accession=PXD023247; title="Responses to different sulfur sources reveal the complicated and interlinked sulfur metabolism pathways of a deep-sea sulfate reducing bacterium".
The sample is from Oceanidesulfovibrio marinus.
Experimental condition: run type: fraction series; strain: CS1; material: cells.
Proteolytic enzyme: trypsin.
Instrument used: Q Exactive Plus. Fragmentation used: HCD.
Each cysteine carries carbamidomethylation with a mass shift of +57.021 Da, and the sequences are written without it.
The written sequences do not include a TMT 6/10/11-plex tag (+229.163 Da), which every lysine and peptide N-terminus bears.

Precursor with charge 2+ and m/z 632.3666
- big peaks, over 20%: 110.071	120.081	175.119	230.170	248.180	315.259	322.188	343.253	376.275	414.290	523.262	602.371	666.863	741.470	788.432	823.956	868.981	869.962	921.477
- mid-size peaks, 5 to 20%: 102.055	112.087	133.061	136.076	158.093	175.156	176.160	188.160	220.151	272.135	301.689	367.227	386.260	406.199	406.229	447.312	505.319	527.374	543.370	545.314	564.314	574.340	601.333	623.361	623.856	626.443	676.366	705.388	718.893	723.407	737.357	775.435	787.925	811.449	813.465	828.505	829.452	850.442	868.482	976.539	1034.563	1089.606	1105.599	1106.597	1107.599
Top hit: IALVDSFNR, probability 0.99
PTMs: only the fixed ones
Bonds covered: 7 of 8
Source protein: Nicotinate phosphoribosyltransferase (DQK91_17175, A0A6P1ZCP4)
Observed mass: 1262.719 Da
Matched peaks:
ion	m/z
tag ion	230.17
imm. F	120.08
y4+	523.26
y1+	175.12
b5+	741.47
b1+	343.25
y8+	921.48
a1+	315.26
b2+	414.29
b3+	527.37
prec-NH3++	623.86
y2-NH3+	272.14
b4+	626.44
y1-NH3+	158.09
prec-H2O++	623.36
imm. R-NH3	112.09
y7+	850.44
b6+	828.51
b8+	1089.61
y6+	737.36